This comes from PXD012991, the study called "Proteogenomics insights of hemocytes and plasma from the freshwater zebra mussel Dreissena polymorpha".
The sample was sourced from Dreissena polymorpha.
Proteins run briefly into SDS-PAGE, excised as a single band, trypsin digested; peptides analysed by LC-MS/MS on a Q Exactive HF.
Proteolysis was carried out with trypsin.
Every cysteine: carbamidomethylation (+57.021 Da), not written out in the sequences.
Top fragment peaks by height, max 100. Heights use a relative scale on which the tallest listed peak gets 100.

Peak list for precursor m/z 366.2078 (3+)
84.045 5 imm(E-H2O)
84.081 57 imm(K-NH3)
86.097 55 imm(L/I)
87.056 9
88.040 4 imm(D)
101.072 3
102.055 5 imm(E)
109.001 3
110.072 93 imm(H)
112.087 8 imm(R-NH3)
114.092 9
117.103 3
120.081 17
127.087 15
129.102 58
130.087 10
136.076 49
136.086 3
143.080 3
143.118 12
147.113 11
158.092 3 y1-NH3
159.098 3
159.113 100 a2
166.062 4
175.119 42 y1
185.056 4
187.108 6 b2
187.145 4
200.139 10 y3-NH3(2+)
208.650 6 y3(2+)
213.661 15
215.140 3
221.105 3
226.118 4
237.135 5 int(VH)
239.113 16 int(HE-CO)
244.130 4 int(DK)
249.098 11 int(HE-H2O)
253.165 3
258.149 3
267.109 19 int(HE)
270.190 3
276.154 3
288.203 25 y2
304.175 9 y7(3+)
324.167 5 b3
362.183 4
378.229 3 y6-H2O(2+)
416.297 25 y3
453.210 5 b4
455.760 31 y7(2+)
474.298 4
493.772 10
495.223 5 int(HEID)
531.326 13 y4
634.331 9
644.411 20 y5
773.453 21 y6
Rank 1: SVHEIDKIR [almost certain]
Calculated monoisotopic mass: 1095.6037 Da
Intensity explained: 68%
Bond coverage: 7 of 8
Protein match: Myosin heavy chain (DPMN_182601, A0A9D4I5J7)
Stretches of unproven order: S1-V2